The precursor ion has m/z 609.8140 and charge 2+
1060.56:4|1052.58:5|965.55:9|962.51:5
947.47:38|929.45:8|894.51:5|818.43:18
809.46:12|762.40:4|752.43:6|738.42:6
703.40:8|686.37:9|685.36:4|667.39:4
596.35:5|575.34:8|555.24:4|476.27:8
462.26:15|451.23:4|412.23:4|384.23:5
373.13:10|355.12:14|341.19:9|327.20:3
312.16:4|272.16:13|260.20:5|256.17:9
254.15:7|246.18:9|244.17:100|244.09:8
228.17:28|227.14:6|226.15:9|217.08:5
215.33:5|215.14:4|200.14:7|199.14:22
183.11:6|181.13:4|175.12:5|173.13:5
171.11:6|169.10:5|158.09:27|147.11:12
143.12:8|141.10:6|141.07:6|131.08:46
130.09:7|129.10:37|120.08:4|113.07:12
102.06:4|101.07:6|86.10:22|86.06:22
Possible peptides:
  [+57.0215]-TLEDQLSEVK - 0.75
  another sequence or form - 0.25
Precursor neutral mass: 1217.613 Da
Assigned peaks:
* 86.10 = Imm-L/I
* 101.07 = Imm-Q
* 102.06 = Imm-E
* 129.10 = y1-H2O
* 130.09 = y1-NH3
* 131.08 = a1
* 147.11 = y1
* 217.08 = int(SE)
* 228.17 = y2-H2O
* 244.09 = int(DQ)
* 244.17 = a2
* 246.18 = y2
* 254.15 = b2-H2O
* 272.16 = b2
* 355.12 = int(EDQ-H2O)
* 373.13 = int(EDQ)
* 462.26 = y4
* 575.34 = y5
* 686.37 = y6-NH3
* 703.40 = y6
* 818.43 = y7
* 947.47 = y8
* 1060.56 = y9

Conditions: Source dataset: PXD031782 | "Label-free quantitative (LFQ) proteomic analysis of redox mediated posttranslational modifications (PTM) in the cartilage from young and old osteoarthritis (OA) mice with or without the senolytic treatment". Material from Mus musculus was analysed. Sample conditions: strain: C57BL/6; material: knee joint cartilage; health: osteoarthritis (anterior cruciate ligament transection). Proteolysis: trypsin. Mass spectrometer: Q Exactive HF.